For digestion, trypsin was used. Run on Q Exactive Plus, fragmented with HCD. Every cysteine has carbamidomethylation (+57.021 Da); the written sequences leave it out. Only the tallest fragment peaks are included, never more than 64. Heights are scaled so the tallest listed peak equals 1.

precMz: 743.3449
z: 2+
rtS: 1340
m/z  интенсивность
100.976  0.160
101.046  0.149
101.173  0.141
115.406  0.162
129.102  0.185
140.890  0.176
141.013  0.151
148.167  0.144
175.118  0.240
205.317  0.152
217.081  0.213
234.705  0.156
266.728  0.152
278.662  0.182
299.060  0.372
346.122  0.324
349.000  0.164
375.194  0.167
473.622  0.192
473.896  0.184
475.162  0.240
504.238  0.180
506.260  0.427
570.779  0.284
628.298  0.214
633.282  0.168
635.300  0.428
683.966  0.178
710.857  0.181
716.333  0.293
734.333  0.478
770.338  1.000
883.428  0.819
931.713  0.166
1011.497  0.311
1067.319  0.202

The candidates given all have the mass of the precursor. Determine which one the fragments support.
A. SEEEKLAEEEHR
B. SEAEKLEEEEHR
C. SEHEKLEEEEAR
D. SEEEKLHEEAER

Answer: D
Matched b and y ions: 10 for A, 3 for B, 6 for C and 13 for D.

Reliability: 99%
Explained peaks: 175.118 is y1 | 217.081 is b2 | 346.122 is b3 | 375.194 is y3 | 475.162 is b4 | 504.238 is y4 | 506.260 is y8(2+) | 570.779 is y9(2+) | 633.282 is y5 | 635.300 is y10(2+) | 716.333 is b6 | 734.333 is precursor-18(2+) | 770.338 is y6 | 883.428 is y7 | 1011.497 is y8